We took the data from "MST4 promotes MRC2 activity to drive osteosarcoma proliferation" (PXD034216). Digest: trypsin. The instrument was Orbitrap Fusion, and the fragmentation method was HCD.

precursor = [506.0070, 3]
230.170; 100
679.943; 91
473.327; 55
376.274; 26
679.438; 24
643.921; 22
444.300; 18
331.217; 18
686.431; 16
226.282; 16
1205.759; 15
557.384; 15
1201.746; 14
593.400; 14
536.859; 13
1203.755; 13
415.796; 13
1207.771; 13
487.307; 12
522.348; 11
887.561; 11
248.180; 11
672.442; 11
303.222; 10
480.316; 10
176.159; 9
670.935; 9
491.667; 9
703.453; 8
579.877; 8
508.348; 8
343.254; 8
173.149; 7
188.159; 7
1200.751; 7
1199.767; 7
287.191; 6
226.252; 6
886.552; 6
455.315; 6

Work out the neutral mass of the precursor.
1514.999 Da, which is the difference m/z − 1.00728 multiplied by 3.

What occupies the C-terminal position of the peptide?
Lysine, i.e. K.

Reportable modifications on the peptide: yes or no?
Yes. Reportable: a TMT 6/10/11-plex tag on the N-terminus, a TMT 6/10/11-plex tag on K5 and a TMT 6/10/11-plex tag on K7.

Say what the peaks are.
376.274 (y1 +K[TMT6plex]); 473.327 (y2 +P); 415.796 (y3^2+ +K[TMT6plex]); 480.316 (y4^2+ +E); 536.859 (y5^2+ +L); 593.400 (y6^2+ +L); 331.217 (b1 +[TMT6plex]-T); 444.300 (b2 +L); 557.384 (b3 +L); 686.431 (b4 +E); 522.348 (b5^2+ +K[TMT6plex]); 455.315 (y2-H2O); 303.222 (a1); 230.170 (whole tag)

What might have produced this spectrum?
[TMT6plex]-TLLEK[TMT6plex]PK[TMT6plex] - firm

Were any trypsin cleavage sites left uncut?
Zero.

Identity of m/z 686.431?
Identity of m/z 686.431: b4 - the first 4 residues (TLLE), charge 1+.